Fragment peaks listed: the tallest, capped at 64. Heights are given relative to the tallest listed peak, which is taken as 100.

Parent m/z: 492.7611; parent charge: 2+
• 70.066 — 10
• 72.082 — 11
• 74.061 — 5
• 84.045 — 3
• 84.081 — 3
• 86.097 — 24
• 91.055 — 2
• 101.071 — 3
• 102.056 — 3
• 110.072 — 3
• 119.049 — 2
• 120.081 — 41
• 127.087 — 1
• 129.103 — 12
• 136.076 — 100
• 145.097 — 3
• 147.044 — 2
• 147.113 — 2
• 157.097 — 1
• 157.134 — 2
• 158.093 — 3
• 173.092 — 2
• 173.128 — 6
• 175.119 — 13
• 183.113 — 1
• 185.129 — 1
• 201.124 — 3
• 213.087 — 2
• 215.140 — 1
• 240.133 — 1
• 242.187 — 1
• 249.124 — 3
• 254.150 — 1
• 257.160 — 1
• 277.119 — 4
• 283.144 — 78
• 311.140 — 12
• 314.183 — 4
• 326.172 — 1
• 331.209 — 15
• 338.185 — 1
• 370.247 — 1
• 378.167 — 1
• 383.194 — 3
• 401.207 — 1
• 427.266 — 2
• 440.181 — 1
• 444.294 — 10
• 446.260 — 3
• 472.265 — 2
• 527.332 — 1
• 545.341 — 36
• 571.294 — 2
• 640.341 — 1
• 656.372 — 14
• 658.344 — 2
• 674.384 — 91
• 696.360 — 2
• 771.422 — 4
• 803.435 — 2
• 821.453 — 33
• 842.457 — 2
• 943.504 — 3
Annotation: 175.12 y1; 331.21 y3; 444.29 y4; 545.34 y5; 674.38 y6; 821.45 y7; 311.14 b2; 440.18 b3; 158.09 y1-NH3; 257.16 y2-NH3; 314.18 y3-NH3; 427.27 y4-NH3; 527.33 y5-H2O; 656.37 y6-H2O; 803.44 y7-H2O; 283.14 a2; 129.10 int GV-CO; 157.10 int GV; 215.14 int TL; 249.12 int FE-CO; 277.12 int FE; 378.17 int FET; 72.08 imm. V; 74.06 imm. T; 84.05 imm. E-H2O; 86.10 imm. L/I; 102.06 imm. E; 120.08 imm. F; 136.08 imm. Y
Proposed peptides:
1. YFETLGVR (confident, 99%)
Mods: none
Elemental formula: C46H69N11O13
Monoisotopic mass: 983.5076 Da
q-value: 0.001
From protein: Propionate kinase (tdcD, A0A7H8UDL1)
Precursor neutral mass: 983.508 Da
Residues whose order the peaks leave open: G6-V7

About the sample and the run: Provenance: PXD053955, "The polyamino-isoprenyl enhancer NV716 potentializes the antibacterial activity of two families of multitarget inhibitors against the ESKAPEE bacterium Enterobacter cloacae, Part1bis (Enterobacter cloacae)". Biological source: Enterobacter cloacae. The digesting enzyme was trypsin. Acquired on Q Exactive Plus. The peak lists were processed by MaxQuant, which moves fragments of known charge to their 1+ m/z.